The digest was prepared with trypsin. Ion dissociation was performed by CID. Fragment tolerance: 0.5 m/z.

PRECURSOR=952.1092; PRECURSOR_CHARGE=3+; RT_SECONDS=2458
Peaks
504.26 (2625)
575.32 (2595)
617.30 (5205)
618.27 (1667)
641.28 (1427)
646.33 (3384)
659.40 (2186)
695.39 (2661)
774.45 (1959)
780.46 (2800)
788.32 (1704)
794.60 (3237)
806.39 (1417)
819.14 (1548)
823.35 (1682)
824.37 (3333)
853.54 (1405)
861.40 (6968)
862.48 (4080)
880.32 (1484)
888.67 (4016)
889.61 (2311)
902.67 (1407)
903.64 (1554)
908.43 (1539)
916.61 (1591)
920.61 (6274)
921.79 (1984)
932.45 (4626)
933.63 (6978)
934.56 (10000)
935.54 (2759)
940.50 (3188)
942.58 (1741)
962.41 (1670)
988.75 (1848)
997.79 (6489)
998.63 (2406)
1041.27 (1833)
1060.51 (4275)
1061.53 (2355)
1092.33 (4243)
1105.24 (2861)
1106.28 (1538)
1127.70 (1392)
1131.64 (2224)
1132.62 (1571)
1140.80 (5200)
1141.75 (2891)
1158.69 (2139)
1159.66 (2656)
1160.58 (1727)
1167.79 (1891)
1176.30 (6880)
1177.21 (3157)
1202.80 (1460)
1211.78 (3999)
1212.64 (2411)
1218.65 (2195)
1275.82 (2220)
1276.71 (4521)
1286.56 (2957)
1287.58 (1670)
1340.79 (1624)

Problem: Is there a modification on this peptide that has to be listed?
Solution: Negative.

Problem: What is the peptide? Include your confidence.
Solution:
1. LSEAEAAGAEAHEQLESAQASQAAAEER [0.99]

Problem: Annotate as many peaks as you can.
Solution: 504.26 y4; 575.32 y5; 646.33 y6; 774.45 y7; 853.54 b17-H2O^2; 861.40 y8; 932.45 y9; 962.41 b19^2; 997.79 b20^2; 1041.27 b21^2; 1060.51 y10; 1061.53 y10 13C; 1092.33 y21^2; 1105.24 b22^2; 1127.70 y22^2; 1131.64 y11; 1132.62 y11 13C; 1140.80 b23^2; 1176.30 b24^2; 1202.80 b25-H2O^2; 1211.78 b25^2; 1218.65 y12; 1340.79 b27^2

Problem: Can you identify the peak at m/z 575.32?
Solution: m/z 575.32, ion y5, the last 5 residues (AAEER), charge 1+.

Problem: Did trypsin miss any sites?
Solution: Missed cleavages: none.